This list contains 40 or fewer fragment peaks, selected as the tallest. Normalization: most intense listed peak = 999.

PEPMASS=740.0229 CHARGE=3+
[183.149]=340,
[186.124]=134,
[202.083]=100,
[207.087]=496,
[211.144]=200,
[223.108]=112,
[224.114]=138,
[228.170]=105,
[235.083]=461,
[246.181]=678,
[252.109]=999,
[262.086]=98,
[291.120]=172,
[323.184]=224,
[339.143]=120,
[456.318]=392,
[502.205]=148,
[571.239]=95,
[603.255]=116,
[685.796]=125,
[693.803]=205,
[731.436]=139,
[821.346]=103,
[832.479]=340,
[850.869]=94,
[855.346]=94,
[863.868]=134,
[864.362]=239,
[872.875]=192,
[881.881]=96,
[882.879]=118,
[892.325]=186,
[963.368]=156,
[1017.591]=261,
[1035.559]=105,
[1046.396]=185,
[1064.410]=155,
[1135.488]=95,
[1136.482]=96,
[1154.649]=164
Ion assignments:
m/z 246.18: y2
m/z 456.32: y4
m/z 731.44: y7
m/z 832.48: y8
m/z 1017.59: y9
m/z 1154.65: y10
m/z 252.11: b2
m/z 339.14: b3
m/z 502.21: b4
m/z 603.26: b5
m/z 892.33: b7
m/z 963.37: b8
m/z 1064.41: b9
m/z 693.80: b11++
m/z 881.88: b15++
m/z 228.17: y2-H2O
m/z 235.08: b2-NH3
m/z 1046.40: b9-H2O
m/z 872.88: b15-H2O++
m/z 224.11: a2
m/z 183.15: int(PI-CO)
m/z 202.08: int(NS)
m/z 211.14: int(PI)
m/z 262.09: int(TC[+57.0215])
m/z 323.18: int(HK[+57.0215])
Peptide: HNSYTC[+57.0215]EATHK[+57.0215]TSTSPIVK
Certainty: 0.85
Close rivals: something else (0.15)
Molecular formula: C93H148N28O33S
Monoisotopic mass: 2217.0484 Da
Mass error: -0.7 ppm
Intensity explained: 74%
Bond coverage: 12 of 18
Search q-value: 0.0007
Residues whose order the peaks leave open: H1-N2, C6-E7, S13-S15, P16-I17, V18-K19

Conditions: Protease used: trypsin. Acquisition: HCD on Q Exactive.